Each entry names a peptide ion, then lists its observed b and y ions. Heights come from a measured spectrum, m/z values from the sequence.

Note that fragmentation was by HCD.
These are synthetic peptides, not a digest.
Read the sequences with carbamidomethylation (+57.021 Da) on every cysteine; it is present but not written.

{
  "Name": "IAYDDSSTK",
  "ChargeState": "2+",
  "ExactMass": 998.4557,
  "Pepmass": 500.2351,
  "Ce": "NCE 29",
  "ms2": [[815.34, 999, "y7"], [886.38, 649, "y8"], [185.13, 380, "b2"], [652.28, 220, "y6"], [537.25, 130, "y5"], [422.22, 90, "y4"], [408.17, 70, "y7 2+"], [335.19, 40, "y3"], [248.16, 30, "y2"]]
}

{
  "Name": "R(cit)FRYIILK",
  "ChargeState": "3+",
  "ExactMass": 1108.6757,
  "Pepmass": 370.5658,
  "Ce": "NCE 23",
  "ms2": [[476.80, 999, "y7 2+"], [373.28, 979, "y3"], [147.11, 779, "y1"], [260.20, 729, "y2"], [403.27, 340, "y6 2+"], [486.36, 130, "y4"], [187.14, 100, "y3 2+"], [624.33, 50, "b4"], [649.43, 40, "y5"], [737.41, 30, "b5"], [850.49, 30, "b6"], [243.69, 20, "y4 2+"], [461.26, 10, "b3"]]
}

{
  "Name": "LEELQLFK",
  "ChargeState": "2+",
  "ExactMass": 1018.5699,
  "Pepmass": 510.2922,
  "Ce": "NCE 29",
  "ms2": [[777.45, 999, "y6"], [906.49, 559, "y7"], [243.13, 480, "b2"], [648.41, 210, "y5"], [294.18, 140, "y2"], [407.27, 130, "y3"], [147.11, 100, "y1"], [372.18, 100, "b3"], [535.32, 90, "y4"], [613.32, 60, "b5"], [485.26, 20, "b4"]]
}